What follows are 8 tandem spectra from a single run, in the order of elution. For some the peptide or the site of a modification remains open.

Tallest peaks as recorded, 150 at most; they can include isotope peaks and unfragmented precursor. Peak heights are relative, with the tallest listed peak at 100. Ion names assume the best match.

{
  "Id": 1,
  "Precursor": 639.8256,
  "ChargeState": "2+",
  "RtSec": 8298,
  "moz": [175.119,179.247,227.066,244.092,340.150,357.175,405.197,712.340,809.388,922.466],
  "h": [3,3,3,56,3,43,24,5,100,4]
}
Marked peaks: [(175.119, "y1 +R"), (712.340, "y6"), (809.388, "y7 +P"), (405.197, "y7++"), (922.466, "y8 +L"), (244.092, "b2 +DQ"), (357.175, "b3 +L"), (227.066, "b2-NH3"), (340.150, "b3-NH3")]
Top hit: DQLLPPS[Formyl]PNNR
Confidence: likely
Other contenders: none

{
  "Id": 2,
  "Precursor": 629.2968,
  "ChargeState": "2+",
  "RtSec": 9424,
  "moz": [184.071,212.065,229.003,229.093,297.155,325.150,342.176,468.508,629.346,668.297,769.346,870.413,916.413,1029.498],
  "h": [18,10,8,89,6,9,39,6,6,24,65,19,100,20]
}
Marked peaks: [(668.297, "y6"), (769.346, "y7 +T"), (916.413, "y8 +F"), (1029.498, "y9 +L"), (229.093, "b2 +NN"), (342.176, "b3 +L"), (212.065, "b2-NH3"), (325.150, "b3-NH3")]
Top hit: NNLFTS[Formyl]SAGYR
Confidence: unlikely
Other contenders: NNLFTSS[Formyl]AGYR - unlikely

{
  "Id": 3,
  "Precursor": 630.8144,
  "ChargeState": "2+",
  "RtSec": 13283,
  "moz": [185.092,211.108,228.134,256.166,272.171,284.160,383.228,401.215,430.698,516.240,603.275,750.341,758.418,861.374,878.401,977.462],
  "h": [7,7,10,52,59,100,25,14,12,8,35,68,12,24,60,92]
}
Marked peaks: [(272.171, "y2 +PR"), (401.215, "y3 +E"), (516.240, "y4 +D"), (603.275, "y5 +S"), (750.341, "y6 +F"), (878.401, "y7 +Q"), (977.462, "y8 +V"), (185.092, "b2 +[Formyl]-VG"), (284.160, "b3 +V"), (383.228, "b4 +V"), (861.374, "y7-NH3"), (430.698, "y7-H2O++"), (256.166, "a3"), (228.134, "int VQ")]
Top hit: [Formyl]-VGVVQFSDEPR
Confidence: probable
Other contenders: none
Theoretical neutral mass: 1259.6146 Da
Mass error: -0.3 ppm
From protein: Collagen alpha-3(VI) chain (COL6A3, P12111)

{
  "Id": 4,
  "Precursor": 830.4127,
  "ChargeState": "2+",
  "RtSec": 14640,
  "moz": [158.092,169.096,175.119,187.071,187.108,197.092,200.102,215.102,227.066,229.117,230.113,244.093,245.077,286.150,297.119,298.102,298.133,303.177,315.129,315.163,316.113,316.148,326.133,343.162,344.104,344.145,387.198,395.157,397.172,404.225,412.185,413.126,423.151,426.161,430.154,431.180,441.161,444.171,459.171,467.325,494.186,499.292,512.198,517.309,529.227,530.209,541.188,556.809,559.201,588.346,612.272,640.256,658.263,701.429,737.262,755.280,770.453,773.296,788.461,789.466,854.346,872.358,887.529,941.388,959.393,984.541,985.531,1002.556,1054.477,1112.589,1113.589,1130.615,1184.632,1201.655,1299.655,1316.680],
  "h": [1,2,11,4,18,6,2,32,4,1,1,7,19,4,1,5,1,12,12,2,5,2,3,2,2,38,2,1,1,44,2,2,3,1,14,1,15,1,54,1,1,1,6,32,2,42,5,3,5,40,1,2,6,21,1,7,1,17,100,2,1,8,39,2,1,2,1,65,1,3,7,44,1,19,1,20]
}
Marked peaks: [(175.119, "y1 +R"), (303.177, "y2 +Q"), (404.225, "y3 +T"), (517.309, "y4 +L"), (588.346, "y5 +A"), (701.429, "y6 +L"), (788.461, "y7 +S"), (887.529, "y8 +V"), (1002.556, "y9 +D"), (1130.615, "y10 +Q"), (1201.655, "y11 +A"), (1316.680, "y12 +D"), (215.102, "b2 +[Formyl]-SV"), (344.145, "b3 +E"), (459.171, "b4 +D"), (530.209, "b5 +A"), (658.263, "b6 +Q"), (773.296, "b7 +D"), (872.358, "b8 +V"), (959.393, "b9 +S"), (158.092, "y1-NH3"), (286.150, "y2-NH3"), (387.198, "y3-NH3"), (770.453, "y7-H2O"), (984.541, "y9-H2O"), (985.531, "y9-NH3"), (1113.589, "y10-NH3"), (556.809, "y10-H2O++"), (1184.632, "y11-NH3"), (1299.655, "y12-NH3"), (197.092, "b2-H2O"), (326.133, "b3-H2O"), (441.161, "b4-H2O"), (512.198, "b5-H2O"), (640.256, "b6-H2O"), (755.280, "b7-H2O"), (854.346, "b8-H2O"), (941.388, "b9-H2O"), (187.108, "a2"), (316.148, "a3"), (431.180, "a4"), (187.071, "int DA"), (200.102, "int AQ"), (227.066, "int ED-H2O"), (229.117, "int VE"), (230.113, "int TQ"), (244.093, "int QD"), (245.077, "int ED"), (298.102, "int EDA-H2O"), (315.129, "int DAQ"), (316.113, "int EDA"), (343.162, "int QDV"), (430.154, "int DAQD"), (444.171, "int EDAQ"), (789.466, "y7 isotope")]
Top hit: [Formyl]-SVEDAQDVSLALTQR
Confidence: probable
Other contenders: none
Theoretical neutral mass: 1658.8111 Da
Mass error: -0.2 ppm
From protein: Collagen alpha-3(VI) chain (COL6A3, P12111)

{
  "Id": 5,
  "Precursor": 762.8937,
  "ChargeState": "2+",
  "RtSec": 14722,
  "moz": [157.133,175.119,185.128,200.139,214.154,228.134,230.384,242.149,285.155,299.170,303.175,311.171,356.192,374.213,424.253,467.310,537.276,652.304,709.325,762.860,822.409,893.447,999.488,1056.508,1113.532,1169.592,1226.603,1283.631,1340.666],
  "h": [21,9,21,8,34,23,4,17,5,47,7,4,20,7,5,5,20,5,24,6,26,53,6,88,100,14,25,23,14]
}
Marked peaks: [(175.119, "y1 +R"), (303.175, "y2 +Q"), (374.213, "y3 +A"), (537.276, "y4 +Y"), (709.325, "y5 +D[Carbamidomethyl]"), (822.409, "y6 +L"), (893.447, "y7 +A"), (1056.508, "y8 +Y"), (1113.532, "y9 +G"), (1226.603, "y10 +L"), (1340.666, "y11 +N"), (185.128, "b2 +AL"), (299.170, "b3 +N"), (157.133, "a2"), (200.139, "int LN-CO"), (228.134, "int LN"), (285.155, "int NLG")]
Top hit: ALNLGYALD[Carbamidomethyl]YAQR
Confidence: likely
Other contenders: none

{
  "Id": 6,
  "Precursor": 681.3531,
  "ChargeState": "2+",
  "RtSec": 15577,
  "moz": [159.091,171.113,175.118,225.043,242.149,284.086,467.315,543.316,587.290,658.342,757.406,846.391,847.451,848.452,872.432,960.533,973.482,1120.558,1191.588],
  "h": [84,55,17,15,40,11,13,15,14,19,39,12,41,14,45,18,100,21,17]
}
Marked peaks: [(543.316, "y5"), (658.342, "y6 +D"), (757.406, "y7 +V"), (872.432, "y8 +D"), (973.482, "y9 +T"), (1120.558, "y10 +F"), (1191.588, "y11 +A"), (171.113, "b2 +GL"), (242.149, "b3 +A"), (587.290, "b6-H2O")]
Top hit: GLAFTDVDVD[Dehydrated]SIK
Confidence: likely
Other contenders: GLAFTDVDVDS[Dehydrated]IK - unlikely

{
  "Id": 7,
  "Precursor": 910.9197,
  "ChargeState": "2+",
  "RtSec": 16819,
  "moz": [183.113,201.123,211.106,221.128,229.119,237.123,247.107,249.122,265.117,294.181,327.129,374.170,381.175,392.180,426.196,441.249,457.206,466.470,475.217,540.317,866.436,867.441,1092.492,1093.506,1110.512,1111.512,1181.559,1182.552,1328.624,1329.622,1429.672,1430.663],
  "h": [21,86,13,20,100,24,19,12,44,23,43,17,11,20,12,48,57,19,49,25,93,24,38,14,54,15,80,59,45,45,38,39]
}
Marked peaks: [(294.181, "y2 +FK"), (441.249, "y3 +F"), (540.317, "y4 +V"), (866.436, "y7 +PND"), (1110.512, "y9 +S[Formyl]E"), (1181.559, "y10 +A"), (1328.624, "y11 +F"), (1429.672, "y12 +T"), (229.119, "b2 +EV"), (392.180, "b3 +Y"), (1092.492, "y9-H2O"), (211.106, "b2-H2O"), (374.170, "b3-H2O"), (475.217, "b4-H2O"), (201.123, "a2"), (221.128, "int TF-CO"), (237.123, "int YT-CO"), (247.107, "int YT-H2O"), (249.122, "int TF"), (265.117, "int YT"), (327.129, "int PND"), (426.196, "int PNDV"), (867.441, "y7 isotope"), (1111.512, "y9 isotope"), (1329.622, "y11 isotope"), (1430.663, "y12 isotope")]
Top hit: EVYTFAS[Formyl]EPNDVFFK
Confidence: probable
Other contenders: none
Theoretical neutral mass: 1819.8305 Da
Mass error: -3.1 ppm
From protein: Collagen alpha-3(VI) chain (COL6A3, P12111)

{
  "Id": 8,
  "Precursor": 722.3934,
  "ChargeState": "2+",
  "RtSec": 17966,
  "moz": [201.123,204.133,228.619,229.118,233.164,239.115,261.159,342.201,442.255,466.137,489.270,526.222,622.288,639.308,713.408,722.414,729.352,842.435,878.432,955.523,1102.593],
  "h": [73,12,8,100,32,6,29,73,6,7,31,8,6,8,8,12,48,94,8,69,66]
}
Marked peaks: [(204.133, "y2 +GK"), (729.352, "y8"), (842.435, "y9 +L"), (955.523, "y10 +L"), (1102.593, "y11 +F"), (229.118, "b2 +DI"), (342.201, "b3 +I"), (489.270, "b4 +F"), (201.123, "a2"), (233.164, "int IF-CO"), (261.159, "int IF")]
Top hit: DIIFLLD[Dehydrated]GSANVGK
Confidence: unlikely
Other contenders: DIIFLLDGS[Dehydrated]ANVGK - unlikely

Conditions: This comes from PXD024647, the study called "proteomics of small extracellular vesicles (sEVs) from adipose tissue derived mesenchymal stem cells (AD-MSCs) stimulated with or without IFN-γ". The sample comes from Homo sapiens. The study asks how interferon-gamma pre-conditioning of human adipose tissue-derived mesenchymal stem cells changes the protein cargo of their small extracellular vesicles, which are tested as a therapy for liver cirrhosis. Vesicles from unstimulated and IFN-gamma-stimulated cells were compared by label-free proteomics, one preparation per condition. The sample: strain: adipose tissue-derived mesenchymal stem cells (passage 4); material: small extracellular vesicles from culture supernatant; treatment: none (control); medium: serum-free advanced DMEM with GlutaMAX; time: 48 h conditioning; extract: ultracentrifugation-enriched small extracellular vesicles, tryptic digest. The peptides result from digestion with trypsin. Source instrument: Q Exactive HF.